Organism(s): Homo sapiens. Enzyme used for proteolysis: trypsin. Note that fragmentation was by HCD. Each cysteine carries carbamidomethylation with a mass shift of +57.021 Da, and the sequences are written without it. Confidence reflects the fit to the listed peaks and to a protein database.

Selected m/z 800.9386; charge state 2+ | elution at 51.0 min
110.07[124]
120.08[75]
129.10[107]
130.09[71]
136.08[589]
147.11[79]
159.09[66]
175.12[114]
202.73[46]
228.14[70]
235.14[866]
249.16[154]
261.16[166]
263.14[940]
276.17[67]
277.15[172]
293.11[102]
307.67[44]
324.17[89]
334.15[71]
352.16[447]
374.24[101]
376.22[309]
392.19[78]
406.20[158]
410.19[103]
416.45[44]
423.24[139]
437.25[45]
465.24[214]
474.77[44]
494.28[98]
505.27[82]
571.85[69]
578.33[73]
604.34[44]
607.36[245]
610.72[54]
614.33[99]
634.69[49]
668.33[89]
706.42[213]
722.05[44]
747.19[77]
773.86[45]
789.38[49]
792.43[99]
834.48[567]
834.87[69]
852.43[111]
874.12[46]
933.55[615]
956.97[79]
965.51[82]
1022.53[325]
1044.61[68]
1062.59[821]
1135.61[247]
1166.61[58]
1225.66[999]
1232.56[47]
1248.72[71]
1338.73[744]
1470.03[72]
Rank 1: YVLYEVQVLAFTR
Confidence in the match: 0.99
Modified residues: none; Monoisotopic mass: 1599.8661 Da; Explained intensity: 68%; Neutral mass: 1599.863 Da; Residues whose order the peaks leave open: Y1-V2
Interpreted peaks: 175.12 y1 +R; 276.17 y2 +T; 423.24 y3 +F; 494.28 y4 +A; 607.36 y5 +L; 706.42 y6 +V; 834.48 y7 +Q; 933.55 y8 +V; 1062.59 y9 +E; 1225.66 y10 +Y; 1338.73 y11 +L; 263.14 b2 +YV; 376.22 b3 +L; 668.33 b5 +YE; 235.14 a2; 792.43 parent-NH3++; 228.14 int(VQ); 249.16 int(LY-CO); 277.15 int(LY); 293.11 int(YE); 406.20 int(LYE); 120.08 Imm-F; 136.08 Imm-Y